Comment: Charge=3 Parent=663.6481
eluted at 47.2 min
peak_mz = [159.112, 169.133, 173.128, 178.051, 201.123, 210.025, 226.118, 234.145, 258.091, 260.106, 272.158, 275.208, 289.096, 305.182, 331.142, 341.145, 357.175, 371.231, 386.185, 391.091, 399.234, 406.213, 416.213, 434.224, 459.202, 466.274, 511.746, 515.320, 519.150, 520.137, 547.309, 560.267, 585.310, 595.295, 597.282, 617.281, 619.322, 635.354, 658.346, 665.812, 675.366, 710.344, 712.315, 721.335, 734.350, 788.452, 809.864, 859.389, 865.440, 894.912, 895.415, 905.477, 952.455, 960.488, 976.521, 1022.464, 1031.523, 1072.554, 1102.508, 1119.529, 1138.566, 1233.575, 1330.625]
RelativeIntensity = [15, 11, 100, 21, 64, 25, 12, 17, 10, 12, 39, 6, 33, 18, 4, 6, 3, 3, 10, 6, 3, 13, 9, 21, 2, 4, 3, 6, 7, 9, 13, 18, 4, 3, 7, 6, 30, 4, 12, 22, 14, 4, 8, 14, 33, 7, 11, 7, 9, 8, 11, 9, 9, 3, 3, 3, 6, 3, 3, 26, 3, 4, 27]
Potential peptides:
1. SLAVC[Carbamidomethyl]QPNPC[Carbamidomethyl]KN[Deamidated]GGVC[Carbamidomethyl]VK - 0.99
PTMs: carbamidomethylation on C5, carbamidomethylation on C10, deamidation on N12 and carbamidomethylation on C16 | Elemental formula: C81H137N25O27S3 | Intensity explained: 64% | Bonds covered: 10 of 17 | Protein: trypsin (habp2, A0A1S3N3C0) | Measured neutral mass: 1987.922 Da
Identified fragments:
  173.13 a2
  201.12 b2
  226.12 internal QP
  258.09 internal PC[Carbamidomethyl]
  260.11 internal VC[Carbamidomethyl]
  272.16 b3
  289.10 internal C[Carbamidomethyl]Q
  331.14 internal AVC[Carbamidomethyl]
  371.23 b4
  386.19 internal PC[Carbamidomethyl]K
  406.21 y3
  459.20 internal AVC[Carbamidomethyl]Q
  511.75 y9^2
  560.27 y10^2
  597.28 internal PNPC[Carbamidomethyl]K
  617.28 y11^2
  619.32 y6
  665.81 y12^2
  721.34 y13-NH3^2
  734.35 y7
  809.86 y14^2
  859.39 y15^2
  894.91 y16^2
  895.42 y16^2 M+1
  1022.46 y9
  1102.51 y10-NH3
  1119.53 y10
  1233.58 y11
  1330.63 y12

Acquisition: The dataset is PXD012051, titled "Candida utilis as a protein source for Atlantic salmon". Sample from Salmo salar. The sample: material: blood plasma. Proteins were subjected to digestion with trypsin. The experiment used Q Exactive as its mass spectrometer.